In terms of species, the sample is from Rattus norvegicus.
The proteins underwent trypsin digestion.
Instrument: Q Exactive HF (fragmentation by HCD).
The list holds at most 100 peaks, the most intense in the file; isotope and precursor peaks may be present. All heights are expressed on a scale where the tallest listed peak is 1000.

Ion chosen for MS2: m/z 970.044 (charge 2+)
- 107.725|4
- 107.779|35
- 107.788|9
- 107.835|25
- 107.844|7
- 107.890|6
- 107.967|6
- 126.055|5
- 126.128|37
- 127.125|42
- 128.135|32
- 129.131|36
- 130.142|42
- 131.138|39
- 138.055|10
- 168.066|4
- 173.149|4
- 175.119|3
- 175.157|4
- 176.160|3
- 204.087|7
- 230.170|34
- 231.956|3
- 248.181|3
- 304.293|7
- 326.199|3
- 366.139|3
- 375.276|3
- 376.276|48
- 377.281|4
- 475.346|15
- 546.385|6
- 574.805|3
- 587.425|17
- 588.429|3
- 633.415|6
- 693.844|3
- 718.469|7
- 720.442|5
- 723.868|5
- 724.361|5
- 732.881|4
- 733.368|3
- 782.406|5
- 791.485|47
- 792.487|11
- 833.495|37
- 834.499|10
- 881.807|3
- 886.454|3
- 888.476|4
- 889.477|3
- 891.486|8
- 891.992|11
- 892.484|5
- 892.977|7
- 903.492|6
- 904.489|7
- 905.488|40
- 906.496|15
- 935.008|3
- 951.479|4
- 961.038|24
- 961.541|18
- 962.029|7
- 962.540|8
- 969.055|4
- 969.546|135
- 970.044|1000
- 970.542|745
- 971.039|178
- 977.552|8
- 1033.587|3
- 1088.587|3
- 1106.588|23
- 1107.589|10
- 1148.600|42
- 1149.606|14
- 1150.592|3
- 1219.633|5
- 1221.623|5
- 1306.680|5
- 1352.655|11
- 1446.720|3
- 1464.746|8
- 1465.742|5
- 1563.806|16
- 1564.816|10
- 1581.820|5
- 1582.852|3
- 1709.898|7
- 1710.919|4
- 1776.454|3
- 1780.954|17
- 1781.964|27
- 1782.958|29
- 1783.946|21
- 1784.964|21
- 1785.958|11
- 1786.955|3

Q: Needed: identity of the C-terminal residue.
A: Residue: lysine (K).

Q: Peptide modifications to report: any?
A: Yes: a TMT 6/10/11-plex tag on the N-terminus, a TMT 6/10/11-plex tag on K1 and a TMT 6/10/11-plex tag on K12.

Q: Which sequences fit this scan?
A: [TMT6plex]-K[TMT6plex]MDEADASSAVK[TMT6plex] (confidence 99%)

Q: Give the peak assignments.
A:
ion	m/z
tag reporter	126.128
tag reporter	127.125
tag reporter	128.135
tag reporter	129.131
tag reporter	130.142
tag reporter	131.138
whole tag	230.170
y1+	376.276
y1+ isotope	377.281
y2+	475.346
y3+	546.385
b6++	574.805
b1+	587.425
b1+ isotope	588.429
y4+	633.415
b2+	718.469
y5+	720.442
b10-H2O++	723.868
b10-NH3++	724.361
b10++	732.881
b11++	782.406
y6+	791.485
y6+ isotope	792.487
b3+	833.495
b3+ isotope	834.499
p-H2O++	961.038
p-H2O++ isotope	961.541
p++	970.044
p++ isotope	970.542
p++ 2nd isotope	971.039
y8+	977.552
b5+	1033.587
y9-H2O+	1088.587
y9+	1106.588
y9+ isotope	1107.589
b6+	1148.600
b6+ isotope	1149.606
b7+	1219.633
y10+	1221.623
b8+	1306.680
y11+	1352.655
b10-H2O+	1446.720
b10+	1464.746
b10+ isotope	1465.742
b11+	1563.806
b11+ isotope	1564.816